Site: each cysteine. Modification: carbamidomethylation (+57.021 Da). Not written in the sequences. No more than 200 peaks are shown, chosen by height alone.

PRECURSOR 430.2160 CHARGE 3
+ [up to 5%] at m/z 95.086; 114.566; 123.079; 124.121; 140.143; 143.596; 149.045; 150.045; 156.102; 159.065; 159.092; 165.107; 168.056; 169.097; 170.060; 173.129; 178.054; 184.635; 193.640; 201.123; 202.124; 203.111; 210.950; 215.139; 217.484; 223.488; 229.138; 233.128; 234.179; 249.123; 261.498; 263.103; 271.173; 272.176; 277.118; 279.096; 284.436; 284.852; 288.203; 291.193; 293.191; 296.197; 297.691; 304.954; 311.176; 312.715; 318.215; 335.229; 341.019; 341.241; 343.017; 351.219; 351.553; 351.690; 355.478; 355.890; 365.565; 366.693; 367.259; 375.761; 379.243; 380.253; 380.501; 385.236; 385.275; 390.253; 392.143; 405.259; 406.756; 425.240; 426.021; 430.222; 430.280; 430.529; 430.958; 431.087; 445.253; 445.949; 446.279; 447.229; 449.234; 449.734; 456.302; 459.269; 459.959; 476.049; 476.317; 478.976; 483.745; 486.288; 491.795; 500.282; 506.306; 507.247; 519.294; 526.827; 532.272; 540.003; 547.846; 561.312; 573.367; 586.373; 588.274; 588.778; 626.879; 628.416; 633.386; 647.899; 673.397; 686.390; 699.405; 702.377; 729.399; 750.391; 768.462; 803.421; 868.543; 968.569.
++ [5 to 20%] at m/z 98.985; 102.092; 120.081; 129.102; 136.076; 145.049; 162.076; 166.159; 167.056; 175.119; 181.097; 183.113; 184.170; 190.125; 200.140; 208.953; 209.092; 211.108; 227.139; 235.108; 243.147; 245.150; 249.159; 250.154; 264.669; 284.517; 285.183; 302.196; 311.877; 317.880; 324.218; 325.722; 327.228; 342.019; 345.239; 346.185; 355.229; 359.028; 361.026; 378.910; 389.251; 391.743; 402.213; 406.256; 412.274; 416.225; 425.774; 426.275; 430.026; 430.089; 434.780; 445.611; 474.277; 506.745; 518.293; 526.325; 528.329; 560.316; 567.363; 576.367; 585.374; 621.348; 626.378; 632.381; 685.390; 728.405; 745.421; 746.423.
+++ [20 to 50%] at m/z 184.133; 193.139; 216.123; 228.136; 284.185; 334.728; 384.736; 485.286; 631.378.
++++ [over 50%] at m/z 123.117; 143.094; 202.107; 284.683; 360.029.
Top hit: LYDFEFKGGGR
Probability: 0.90
Other possibilities: none
Chemical formula: C60H85N15O17; Cleavages seen: 8 of 10; Source protein: Photosystem II oxygen evolution complex protein PsbP (Esi_0254_0023, D8LJF7); Location: 179-189
Fragment assignments:
y(1): 175.119
y(4): 346.185
y(5): 474.277
y(6): 621.348
y(6)++: 311.176
y(7): 750.391
y(8)++: 449.234
y(9)++: 506.745
y(10)++: 588.274
y(7)-H2O++: 366.693
a(2): 249.159
imm. F: 120.081
imm. Y: 136.076
y(8)++ isotope: 449.734
y(9)++ isotope: 507.247
y(10)++ isotope: 588.778

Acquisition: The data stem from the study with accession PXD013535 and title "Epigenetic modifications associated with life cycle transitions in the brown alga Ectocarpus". Organism of origin: Ectocarpus siliculosus. Sample conditions: strain: Ec32; material: histones from isolated nuclei; extract: acid-extracted histones, SDS-PAGE gel band, protease digest. Digestion protease: trypsin. Fragmentation was carried out by HCD, with Q Exactive HF-X as the instrument.